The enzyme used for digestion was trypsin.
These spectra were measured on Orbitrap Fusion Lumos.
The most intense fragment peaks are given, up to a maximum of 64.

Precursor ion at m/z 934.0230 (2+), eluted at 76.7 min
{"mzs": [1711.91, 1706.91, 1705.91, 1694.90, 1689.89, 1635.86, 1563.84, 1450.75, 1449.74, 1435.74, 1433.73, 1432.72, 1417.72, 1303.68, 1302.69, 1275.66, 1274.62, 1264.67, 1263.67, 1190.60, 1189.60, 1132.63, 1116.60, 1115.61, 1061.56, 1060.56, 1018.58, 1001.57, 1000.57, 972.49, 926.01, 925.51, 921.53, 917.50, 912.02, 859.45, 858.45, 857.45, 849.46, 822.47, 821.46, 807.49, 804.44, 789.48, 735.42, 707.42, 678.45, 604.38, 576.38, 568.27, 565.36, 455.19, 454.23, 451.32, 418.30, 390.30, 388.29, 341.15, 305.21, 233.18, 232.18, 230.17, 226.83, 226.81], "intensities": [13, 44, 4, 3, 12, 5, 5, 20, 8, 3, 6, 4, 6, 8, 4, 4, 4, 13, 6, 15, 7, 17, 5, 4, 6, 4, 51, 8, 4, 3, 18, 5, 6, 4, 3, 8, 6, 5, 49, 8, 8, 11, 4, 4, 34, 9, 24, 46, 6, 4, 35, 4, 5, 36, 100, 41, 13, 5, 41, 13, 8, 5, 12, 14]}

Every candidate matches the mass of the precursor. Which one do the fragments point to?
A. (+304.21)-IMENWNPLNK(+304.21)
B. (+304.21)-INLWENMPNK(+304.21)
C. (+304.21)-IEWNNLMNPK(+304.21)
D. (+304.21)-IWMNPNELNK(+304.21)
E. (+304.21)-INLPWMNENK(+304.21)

The answer is D. b and y ions matched in the spectrum: 7 for A, 5 for B, 3 for C, 16 for D and 5 for E.

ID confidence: near certain, 99%
Peaks accounted for: y1 (451.32) | y2 (565.36) | y3 (678.45) | y4 (807.49) | y5 (921.53) | y6 (1018.58) | y7 (1132.63) | y8 (1263.67) | y9 (1449.74) | b1 (418.30) | b2 (604.38) | b3 (735.42) | b4 (849.46) | b6 (1060.56) | b7 (1189.60) | b8 (1302.69) | y4-H2O (789.48) | y6-H2O (1000.57) | y6-NH3 (1001.57) | y7-NH3 (1115.61) | y9-NH3 (1432.72) | a1 (390.30) | a2 (576.38) | a3 (707.42) | a4 (821.46) | p-NH3^2+ (925.51) | PNE internal (341.15) | PNEL internal (454.23) | NPNE internal (455.19) | PNELN internal (568.27) | cleaved tag (305.21) | a4 13C (822.47) | y7-NH3 13C (1116.60) | y9-NH3 13C (1433.73)